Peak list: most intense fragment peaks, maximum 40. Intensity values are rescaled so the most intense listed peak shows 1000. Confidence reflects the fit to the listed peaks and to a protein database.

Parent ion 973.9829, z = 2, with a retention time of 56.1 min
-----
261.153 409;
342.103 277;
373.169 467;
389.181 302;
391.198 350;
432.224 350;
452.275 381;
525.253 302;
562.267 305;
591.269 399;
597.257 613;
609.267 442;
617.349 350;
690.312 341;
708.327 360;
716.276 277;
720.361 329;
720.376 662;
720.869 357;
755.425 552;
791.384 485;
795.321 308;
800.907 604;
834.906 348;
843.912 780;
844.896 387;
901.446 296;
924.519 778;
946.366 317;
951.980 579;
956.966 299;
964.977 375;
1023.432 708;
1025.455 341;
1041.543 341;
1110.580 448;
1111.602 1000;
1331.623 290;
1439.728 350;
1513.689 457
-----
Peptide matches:
#1 FLSC[+57.0215]TVEADGIHLVTER (90%)
Intensity explained: 42%; Cleavages seen: 7 of 16; From protein: Protein-associating with the carboxyl-terminal domain of ezrin (SCYL3, Q8IZE3); Location: 68-84; Protein's organism: Homo sapiens
Assigned peaks: 261.15 is b2; 591.27 is b5-H2O; 609.27 is b5; 617.35 is y5; 690.31 is b6-H2O; 708.33 is b6; 720.38 is y13 2+; 791.38 is y14-H2O 2+; 834.91 is y15-H2O 2+; 843.91 is y15 2+; 924.52 is y8; 964.98 is precursor-H2O 2+; 1023.43 is b9; 1110.58 is y10; 1439.73 is y13

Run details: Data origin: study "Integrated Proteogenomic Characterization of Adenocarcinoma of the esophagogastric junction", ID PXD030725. Species: Homo sapiens. The sample: material: esophagogastric junction tissue. Protein digestion was performed with trypsin. Instrument: autoflex.